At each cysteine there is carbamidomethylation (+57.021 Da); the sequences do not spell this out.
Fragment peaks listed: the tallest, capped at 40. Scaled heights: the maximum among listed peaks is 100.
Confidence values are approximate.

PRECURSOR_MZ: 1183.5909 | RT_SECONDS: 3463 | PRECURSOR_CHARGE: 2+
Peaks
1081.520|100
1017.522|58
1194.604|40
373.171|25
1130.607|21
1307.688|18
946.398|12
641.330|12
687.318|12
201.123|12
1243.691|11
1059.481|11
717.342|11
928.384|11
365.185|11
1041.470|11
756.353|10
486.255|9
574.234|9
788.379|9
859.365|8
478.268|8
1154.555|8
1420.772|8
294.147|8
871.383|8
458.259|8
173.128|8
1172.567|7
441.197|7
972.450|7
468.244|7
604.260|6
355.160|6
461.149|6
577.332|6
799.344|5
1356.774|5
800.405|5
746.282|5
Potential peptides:
#1 SLGDISDEELLLPIDDYLAM[Oxidation]K (confidence 99%)
Modified residues: oxidation on M20 | Formula: C104H168N22O38S | Calculated mass: 2365.1611 Da | Precursor error: +2.6 ppm | Intensity explained: 90% | Cleavages seen: 13 of 20 | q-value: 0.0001 | Protein: Titin (TTN, Q8WZ42) | Position in protein: 33013-33033 | Residues whose order the peaks leave open: S1-L2, G3-D4, S6-E9, P13-I14, M20-K21
Ion assignments:
- y2, 294.147
- y3, 365.185
- y4, 478.268
- y5, 641.330
- y6, 756.353
- y7, 871.383
- y9, 1081.520
- y10, 1194.604
- y11, 1307.688
- y12, 1420.772
- b2, 201.123
- b4, 373.171
- b5, 486.255
- b9, 946.398
- b10, 1059.481
- b11, 1172.567
- y5-CH4SO, 577.332
- y9-CH4SO, 1017.522
- y10-CH4SO, 1130.607
- y11-CH4SO, 1243.691
- y12-CH4SO, 1356.774
- b4-H2O, 355.160
- b5-H2O, 468.244
- b8-H2O, 799.344
- b9-H2O, 928.384
- b10-H2O, 1041.470
- b11-H2O, 1154.555
- a2, 173.128
- a5, 458.259
- internal-PIDD, 441.197
- internal-SDEE, 461.149
- internal-PIDDY, 604.260
- internal-PIDDYL, 717.342

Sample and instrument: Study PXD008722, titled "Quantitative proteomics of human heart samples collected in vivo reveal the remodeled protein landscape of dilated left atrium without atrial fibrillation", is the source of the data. The material is from Homo sapiens. Sample details: material: right atrium biopsy; clinical group: mitral valve regurgitation; fraction: 12. Cleaved with trypsin. The peptide ions were fragmented by HCD; the mass spectrometer was Q Exactive.